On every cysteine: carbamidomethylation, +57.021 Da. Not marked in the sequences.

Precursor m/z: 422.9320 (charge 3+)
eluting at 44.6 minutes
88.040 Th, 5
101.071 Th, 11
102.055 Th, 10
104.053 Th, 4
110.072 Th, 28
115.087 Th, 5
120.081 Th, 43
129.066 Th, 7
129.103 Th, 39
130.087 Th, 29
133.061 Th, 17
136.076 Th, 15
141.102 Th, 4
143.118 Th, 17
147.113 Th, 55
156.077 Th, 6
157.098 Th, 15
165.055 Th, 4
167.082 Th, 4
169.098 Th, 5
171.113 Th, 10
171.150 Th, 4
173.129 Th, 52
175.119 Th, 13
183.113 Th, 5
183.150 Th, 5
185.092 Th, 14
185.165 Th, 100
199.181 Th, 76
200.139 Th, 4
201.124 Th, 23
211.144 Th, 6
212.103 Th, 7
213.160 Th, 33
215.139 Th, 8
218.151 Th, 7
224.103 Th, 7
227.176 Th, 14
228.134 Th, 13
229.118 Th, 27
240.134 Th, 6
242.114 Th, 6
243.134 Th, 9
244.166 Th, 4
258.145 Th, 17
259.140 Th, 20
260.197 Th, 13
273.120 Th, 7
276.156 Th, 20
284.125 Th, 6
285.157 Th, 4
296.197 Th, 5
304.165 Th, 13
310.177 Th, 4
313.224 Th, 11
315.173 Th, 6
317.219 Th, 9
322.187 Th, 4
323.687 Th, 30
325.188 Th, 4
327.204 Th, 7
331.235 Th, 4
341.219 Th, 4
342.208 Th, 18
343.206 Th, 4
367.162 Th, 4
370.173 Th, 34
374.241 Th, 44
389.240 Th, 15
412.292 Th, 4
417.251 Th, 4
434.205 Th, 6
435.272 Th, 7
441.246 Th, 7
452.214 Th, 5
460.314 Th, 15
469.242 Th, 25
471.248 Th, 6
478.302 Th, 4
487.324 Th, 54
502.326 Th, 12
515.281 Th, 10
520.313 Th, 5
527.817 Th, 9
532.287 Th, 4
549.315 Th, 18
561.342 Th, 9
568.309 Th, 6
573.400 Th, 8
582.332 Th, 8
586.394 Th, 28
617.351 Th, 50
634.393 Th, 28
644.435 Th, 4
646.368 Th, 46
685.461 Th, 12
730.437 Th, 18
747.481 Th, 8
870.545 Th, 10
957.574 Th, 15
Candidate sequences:
- VLPSGQVVLGGIK [tentative, 50%]
- VLPSGQVVLGGLK [tentative, 50%]
The sequence fits with Ile and with Leu.
Assignments (best match): Q immonium 101.071, y1-18 129.103, y1-17 130.087, y1 147.113, a2 185.165, b2 213.160, int PSG-18 224.103, int LGG 228.134, int PSG 242.114, y5^2+ 244.166, y2 260.197, int SGQ 273.120, int GQV 285.157, y3 317.219, int QVV 327.204, int LGGI 341.219, int PSGQ 370.173, y4 374.241, int PSGQV 469.242, y5 487.324, y11^2+ 527.817, int PSGQVV 568.309, b6 582.332, y6 586.394, y7 685.461, y9 870.545, y10 957.574

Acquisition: Proteolytic enzyme: trypsin. Precursor fragmentation: HCD.